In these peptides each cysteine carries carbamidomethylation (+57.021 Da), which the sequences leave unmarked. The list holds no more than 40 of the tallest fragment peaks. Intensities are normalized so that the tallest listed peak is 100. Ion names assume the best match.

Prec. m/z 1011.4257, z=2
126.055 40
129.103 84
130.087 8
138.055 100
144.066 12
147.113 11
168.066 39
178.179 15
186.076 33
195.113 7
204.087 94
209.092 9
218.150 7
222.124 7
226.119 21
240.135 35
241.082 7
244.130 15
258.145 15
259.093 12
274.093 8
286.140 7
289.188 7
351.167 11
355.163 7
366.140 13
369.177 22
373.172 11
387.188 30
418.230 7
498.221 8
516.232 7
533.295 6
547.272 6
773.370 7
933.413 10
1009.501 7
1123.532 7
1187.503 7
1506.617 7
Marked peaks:
147.11 → y1 +K
218.15 → y2 +A
289.19 → y3 +A
418.23 → y4 +E
547.27 → y5 +E
933.41 → y9
1506.62 → y14
258.15 → b2 +EK
387.19 → b3 +E
516.23 → b4 +E
129.10 → y1-H2O
130.09 → y1-NH3
240.14 → b2-H2O
369.18 → b3-H2O
498.22 → b4-H2O
Putative IDs: {"EKEEGEEEEGAEEEEAAK": "firm"}
Modified residues: none
Elemental formula: C80H124N20O41
Calculated mass: 2020.8233 Da
Explained intensity: 35%
Species: Mus musculus
Order not shown by the fragments: E1-K2, G5-E9, G10-E13

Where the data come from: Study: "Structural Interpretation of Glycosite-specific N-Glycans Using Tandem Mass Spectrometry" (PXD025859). Sample conditions: organism: Mus musculus; material: brain; treatment: untreated; extract: MAX glycopeptide enrichment. Proteolysis: trypsin. Measured on Orbitrap Fusion Lumos (HCD).